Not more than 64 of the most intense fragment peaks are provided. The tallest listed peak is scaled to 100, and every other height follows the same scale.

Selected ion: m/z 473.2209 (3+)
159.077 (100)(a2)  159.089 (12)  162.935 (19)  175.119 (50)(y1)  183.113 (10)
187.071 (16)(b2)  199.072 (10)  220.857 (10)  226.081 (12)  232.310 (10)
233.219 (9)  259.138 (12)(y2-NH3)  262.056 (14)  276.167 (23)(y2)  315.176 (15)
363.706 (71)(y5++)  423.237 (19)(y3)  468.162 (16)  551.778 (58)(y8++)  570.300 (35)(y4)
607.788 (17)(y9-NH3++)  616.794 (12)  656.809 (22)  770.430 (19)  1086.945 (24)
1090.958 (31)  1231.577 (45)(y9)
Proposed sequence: DAENFDRFFTR
How sure: 99%
PTMs: none | Formula: C63H88N18O20 | Backbone bonds with an ion: 7 of 10 | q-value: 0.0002 | Measured neutral mass: 1416.641 Da

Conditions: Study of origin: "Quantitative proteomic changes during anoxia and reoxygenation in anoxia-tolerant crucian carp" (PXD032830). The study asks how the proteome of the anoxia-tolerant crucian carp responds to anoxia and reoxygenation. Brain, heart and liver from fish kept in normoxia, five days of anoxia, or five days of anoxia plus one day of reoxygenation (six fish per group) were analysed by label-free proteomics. Sample details: organism: Carassius carassius. Digest: trypsin. Data acquired on Q Exactive.